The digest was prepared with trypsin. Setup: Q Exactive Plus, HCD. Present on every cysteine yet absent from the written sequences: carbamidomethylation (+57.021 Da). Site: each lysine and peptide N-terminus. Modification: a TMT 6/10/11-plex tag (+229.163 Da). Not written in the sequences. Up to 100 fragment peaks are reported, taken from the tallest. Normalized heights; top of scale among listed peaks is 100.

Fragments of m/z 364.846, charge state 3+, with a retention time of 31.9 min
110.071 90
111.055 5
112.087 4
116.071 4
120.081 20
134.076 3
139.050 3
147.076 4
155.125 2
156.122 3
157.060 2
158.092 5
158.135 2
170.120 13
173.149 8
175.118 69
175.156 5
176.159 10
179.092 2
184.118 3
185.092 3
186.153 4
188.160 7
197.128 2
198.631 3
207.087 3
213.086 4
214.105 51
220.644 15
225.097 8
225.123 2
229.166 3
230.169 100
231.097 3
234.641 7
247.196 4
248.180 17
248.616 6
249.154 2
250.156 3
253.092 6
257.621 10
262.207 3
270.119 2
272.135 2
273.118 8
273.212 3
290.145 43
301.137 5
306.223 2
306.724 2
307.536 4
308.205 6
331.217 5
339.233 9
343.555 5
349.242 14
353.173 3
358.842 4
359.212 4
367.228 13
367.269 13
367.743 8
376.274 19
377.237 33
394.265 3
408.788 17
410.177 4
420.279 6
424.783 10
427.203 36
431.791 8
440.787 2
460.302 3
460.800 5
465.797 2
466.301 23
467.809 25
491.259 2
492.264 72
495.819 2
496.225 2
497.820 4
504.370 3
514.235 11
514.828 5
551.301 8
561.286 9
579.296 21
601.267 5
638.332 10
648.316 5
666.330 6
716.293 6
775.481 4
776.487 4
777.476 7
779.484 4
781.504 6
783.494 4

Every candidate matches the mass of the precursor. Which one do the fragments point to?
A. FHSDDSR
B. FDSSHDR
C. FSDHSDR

The peptide is FDSSHDR (B).

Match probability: 0.99
Peak assignments: 175.118 is y1, 290.145 is y2, 427.203 is y3, 214.105 is y3^2, 514.235 is y4, 257.621 is y4^2, 601.267 is y5, 301.137 is y5^2, 716.293 is y6, 377.237 is b1, 492.264 is b2, 579.296 is b3, 666.330 is b4, 158.092 is y1-NH3, 272.135 is y2-H2O, 273.118 is y2-NH3, 410.177 is y3-NH3, 496.225 is y4-H2O, 248.616 is y4-H2O^2, 561.286 is b3-H2O, 648.316 is b4-H2O, 349.242 is a1, 551.301 is a3, 638.332 is a4, 358.842 is parent-H2O^3, 207.087 is int SH-H2O, 225.097 is int SH, 253.092 is int HD, 110.071 is H immonium, 112.087 is R-NH3 immonium, 120.081 is F immonium, 230.169 is whole tag